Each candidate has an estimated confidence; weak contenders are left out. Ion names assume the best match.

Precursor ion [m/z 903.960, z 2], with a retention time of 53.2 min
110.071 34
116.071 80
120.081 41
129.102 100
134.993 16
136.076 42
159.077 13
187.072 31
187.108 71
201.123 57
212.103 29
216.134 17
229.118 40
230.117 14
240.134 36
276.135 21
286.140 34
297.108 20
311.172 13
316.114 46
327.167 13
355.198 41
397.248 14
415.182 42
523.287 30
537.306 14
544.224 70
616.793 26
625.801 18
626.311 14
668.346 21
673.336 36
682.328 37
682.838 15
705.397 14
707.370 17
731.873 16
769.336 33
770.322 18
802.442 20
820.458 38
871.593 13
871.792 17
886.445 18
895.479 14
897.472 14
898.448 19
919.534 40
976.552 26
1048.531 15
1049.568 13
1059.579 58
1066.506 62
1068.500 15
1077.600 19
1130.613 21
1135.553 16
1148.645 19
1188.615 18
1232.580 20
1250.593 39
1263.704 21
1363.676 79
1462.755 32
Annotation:
- 116.071: y1
- 1363.676: b13
- 187.108: y2
- 544.224: b5
- 1066.506: b10
- 201.123: a2
- 316.114: GEE internal
- 415.182: b4
- 355.198: PEK internal
- 229.118: b2
- 1250.593: b12
- 673.336: b13-H2O++
- 286.140: b3
- 1462.755: b14
- 187.072: GE internal
- 523.287: PEKPA internal
- 616.793: b12-H2O++
- 1263.704: y13
- 1232.580: b12-H2O
- 770.322: b7
- 625.801: b12++
- 731.873: b14++
- 397.248: PSLV internal
- 327.167: y4-H2O
- 159.077: GT internal
Peptide candidates: {"DLGEEPEKPAPSLVGTAP": "99%"}
Chemical formula: C79H127N19O29
Explained intensity: 50%
Backbone bonds with an ion: 11 of 17
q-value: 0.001
Measured neutral mass: 1805.905 Da

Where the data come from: Organisms in this study: Escherichia coli and Homo sapiens. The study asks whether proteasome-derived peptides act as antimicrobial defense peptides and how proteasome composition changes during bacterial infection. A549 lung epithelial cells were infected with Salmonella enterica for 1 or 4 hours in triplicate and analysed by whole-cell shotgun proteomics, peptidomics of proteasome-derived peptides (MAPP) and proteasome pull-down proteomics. Sample details: strain: A549; material: cells. The peptides were analyzed without enzymatic digestion. Instrument: Orbitrap Exploris 480 (fragmentation by HCD).